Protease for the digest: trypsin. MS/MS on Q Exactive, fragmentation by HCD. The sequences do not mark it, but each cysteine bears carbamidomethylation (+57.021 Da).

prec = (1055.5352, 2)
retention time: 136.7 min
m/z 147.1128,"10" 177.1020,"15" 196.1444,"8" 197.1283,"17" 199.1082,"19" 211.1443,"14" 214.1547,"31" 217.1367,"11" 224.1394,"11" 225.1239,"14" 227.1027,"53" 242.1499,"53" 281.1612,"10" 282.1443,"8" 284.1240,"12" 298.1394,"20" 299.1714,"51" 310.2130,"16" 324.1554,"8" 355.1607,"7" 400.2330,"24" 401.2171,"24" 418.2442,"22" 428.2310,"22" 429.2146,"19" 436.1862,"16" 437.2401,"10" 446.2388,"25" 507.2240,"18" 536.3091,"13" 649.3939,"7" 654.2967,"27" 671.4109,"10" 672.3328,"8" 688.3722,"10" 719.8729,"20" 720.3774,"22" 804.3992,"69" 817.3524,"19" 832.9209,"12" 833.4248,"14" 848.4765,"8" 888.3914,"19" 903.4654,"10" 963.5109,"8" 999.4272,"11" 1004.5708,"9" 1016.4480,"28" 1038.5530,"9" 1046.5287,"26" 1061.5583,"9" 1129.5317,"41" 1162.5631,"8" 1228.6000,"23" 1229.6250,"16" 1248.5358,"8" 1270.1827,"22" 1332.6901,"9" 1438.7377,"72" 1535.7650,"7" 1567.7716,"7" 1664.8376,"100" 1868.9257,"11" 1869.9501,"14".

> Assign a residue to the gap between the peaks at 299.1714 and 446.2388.
Gap: 147.0674 | Match: phenylalanine (F) | Residue mass: 147.0684

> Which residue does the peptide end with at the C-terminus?
K (lysine).

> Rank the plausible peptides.
QLGFPEPLVIQAYFACEK
Confidence: secure

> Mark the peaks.
147.1128 (y1); 199.1082 (PE-CO internal); 211.1443 (PL internal); 214.1547 (a2); 224.1394 (b2-H2O); 225.1239 (b2-NH3); 227.1027 (PE internal); 242.1499 (b2); 281.1612 (b3-H2O); 282.1443 (b3-NH3); 299.1714 (b3); 310.2130 (PLV internal); 324.1554 (PEP internal); 418.2442 (a4); 428.2310 (b4-H2O); 429.2146 (b4-NH3); 436.1862 (y3); 437.2401 (PEPL internal); 446.2388 (b4); 507.2240 (y4); 536.3091 (PEPLV internal); 649.3939 (PEPLVI internal); 654.2967 (y5); 672.3328 (b6); 719.8729 (y12++); 720.3774 (y12++ M+1); 817.3524 (y6); 832.9209 (y14++); 833.4248 (y14++ M+1); 888.3914 (y7); 999.4272 (y8-NH3); 1016.4480 (y8); 1046.5287 (prec-H2O++); 1129.5317 (y9); 1228.6000 (y10); 1438.7377 (y12); 1567.7716 (y13); 1664.8376 (y14); 1868.9257 (y16)

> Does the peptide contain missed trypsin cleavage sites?
No site was missed.

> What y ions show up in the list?
y1, y3, y4, y5, y6, y7, y8, y9, y10, y12, y13, y14 and y16.

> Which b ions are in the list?
b2, b3, b4 and b6.